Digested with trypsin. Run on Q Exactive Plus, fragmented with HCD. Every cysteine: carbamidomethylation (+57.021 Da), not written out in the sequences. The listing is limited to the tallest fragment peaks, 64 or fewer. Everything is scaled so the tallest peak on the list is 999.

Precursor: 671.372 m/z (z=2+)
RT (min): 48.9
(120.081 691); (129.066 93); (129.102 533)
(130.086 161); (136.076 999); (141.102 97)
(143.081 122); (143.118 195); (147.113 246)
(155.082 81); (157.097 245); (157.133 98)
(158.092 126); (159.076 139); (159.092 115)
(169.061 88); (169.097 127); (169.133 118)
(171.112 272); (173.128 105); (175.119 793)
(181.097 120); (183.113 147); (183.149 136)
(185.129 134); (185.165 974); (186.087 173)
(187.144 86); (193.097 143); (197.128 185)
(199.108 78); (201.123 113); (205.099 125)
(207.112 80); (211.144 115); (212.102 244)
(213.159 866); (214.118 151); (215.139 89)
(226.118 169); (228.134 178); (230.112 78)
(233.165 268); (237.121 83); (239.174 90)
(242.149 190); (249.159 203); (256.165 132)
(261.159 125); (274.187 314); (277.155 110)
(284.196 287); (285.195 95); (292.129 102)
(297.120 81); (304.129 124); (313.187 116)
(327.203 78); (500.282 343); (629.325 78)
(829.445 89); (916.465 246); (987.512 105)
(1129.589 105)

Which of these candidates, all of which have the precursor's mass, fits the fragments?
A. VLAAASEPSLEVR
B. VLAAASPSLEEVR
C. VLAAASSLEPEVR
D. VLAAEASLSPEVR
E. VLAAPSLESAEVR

Candidate C.

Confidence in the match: 99%
Annotation:
158.092 y_1-NH3
175.119 y_1
185.165 a_2
212.102 internal-AAS-H2O
213.159 b_2
214.118 internal-AAA
230.112 internal-AAS
256.165 internal-LAA
274.187 y_2
284.196 b_3
327.203 internal-LAAA
500.282 y_4
629.325 y_5
829.445 y_7
916.465 y_8
987.512 y_9
1129.589 y_11